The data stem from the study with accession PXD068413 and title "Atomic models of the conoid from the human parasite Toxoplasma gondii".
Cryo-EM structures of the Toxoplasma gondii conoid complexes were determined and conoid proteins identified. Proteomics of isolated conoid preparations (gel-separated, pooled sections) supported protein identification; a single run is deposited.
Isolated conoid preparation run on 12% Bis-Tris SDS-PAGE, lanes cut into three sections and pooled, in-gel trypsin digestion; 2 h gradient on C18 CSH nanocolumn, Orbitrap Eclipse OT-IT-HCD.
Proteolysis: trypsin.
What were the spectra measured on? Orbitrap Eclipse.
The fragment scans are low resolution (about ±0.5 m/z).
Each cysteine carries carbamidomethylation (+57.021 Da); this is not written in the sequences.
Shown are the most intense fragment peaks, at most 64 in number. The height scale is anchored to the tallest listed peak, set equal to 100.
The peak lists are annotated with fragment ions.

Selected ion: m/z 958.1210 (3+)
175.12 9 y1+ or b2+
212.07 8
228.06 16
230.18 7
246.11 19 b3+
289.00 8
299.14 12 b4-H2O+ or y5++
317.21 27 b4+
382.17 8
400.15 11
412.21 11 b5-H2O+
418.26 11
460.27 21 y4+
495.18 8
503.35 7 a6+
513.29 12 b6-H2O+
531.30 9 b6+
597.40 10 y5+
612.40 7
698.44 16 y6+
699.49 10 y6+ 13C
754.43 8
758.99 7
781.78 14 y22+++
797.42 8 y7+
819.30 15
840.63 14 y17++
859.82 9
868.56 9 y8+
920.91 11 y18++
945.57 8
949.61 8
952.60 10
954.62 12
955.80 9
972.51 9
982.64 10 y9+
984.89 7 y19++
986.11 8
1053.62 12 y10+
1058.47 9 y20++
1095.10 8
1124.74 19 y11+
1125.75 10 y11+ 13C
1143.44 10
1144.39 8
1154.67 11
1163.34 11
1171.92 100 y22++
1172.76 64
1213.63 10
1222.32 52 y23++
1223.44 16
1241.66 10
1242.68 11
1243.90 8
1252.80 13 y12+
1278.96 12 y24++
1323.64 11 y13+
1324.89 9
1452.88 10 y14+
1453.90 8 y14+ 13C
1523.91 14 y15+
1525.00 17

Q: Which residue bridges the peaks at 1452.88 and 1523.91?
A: Subtraction gives 71.03, which matches the residue mass of alanine (A) (71.04).

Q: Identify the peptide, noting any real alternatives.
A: SSAALTPEFECGVAEAQAANAVTHGVER - 0.99

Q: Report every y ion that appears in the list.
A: y4, y5, y6, y7, y8, y9, y10, y11, y12, y13, y14, y15, y17, y18, y19, y20, y22, y23 and y24.

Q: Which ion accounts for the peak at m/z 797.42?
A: m/z 797.42 is identified as y7+, representing the last 7 residues (VTHGVER), charge 1+.

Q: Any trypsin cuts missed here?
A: No, none.